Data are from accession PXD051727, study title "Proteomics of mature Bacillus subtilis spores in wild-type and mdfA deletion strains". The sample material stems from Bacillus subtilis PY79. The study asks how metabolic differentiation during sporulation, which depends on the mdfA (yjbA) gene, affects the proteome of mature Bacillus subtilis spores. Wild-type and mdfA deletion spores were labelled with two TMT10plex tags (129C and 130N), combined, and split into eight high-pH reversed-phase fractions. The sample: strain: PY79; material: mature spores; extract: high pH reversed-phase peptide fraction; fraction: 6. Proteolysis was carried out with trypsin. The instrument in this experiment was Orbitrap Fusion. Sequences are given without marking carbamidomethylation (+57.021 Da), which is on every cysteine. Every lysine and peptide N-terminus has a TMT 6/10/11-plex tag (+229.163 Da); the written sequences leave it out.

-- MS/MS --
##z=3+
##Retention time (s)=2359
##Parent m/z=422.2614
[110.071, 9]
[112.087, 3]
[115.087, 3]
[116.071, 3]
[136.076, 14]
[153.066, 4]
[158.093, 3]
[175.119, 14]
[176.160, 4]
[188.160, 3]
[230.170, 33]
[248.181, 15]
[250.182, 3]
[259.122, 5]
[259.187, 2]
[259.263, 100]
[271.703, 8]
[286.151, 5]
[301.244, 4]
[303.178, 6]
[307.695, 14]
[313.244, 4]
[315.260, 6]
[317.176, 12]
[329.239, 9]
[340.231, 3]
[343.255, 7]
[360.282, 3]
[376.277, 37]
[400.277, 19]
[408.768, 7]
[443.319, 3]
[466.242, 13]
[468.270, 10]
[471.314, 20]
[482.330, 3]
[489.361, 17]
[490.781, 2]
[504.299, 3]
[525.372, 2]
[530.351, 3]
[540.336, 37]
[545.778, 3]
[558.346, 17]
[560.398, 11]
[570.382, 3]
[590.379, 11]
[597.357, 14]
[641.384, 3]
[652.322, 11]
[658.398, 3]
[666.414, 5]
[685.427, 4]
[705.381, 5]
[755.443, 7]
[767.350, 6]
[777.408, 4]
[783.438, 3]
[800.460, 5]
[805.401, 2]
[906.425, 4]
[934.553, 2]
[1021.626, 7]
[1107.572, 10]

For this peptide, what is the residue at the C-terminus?
Residue: lysine (K).

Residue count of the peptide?
Peptide length = 8 residues.

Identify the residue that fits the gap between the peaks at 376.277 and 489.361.
Here the gap is 113.084, a match for leucine or isoleucine (L/I) with its residue mass of 113.084.

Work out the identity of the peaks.
y1 +K 376.277, y2 +L 489.361, y3 +A 560.398, b1 +V 329.239, b2 +A 400.277, b3 +A 471.314, b4 +S 558.346, b5 +M(+15.99) 705.381, b4-H2O 540.336, b5-CH4SO 641.384, a1 301.244, a3 443.319, a4 530.351, tag ion 230.170

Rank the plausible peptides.
VAASM(+15.99)ALK - 99%
Likely co-fragmented peptide: IRDWYQR/3 at m/z 422.57, with y1 175.119, y2 303.178, y3 466.242, y4 652.322, y5 767.350, b4 800.460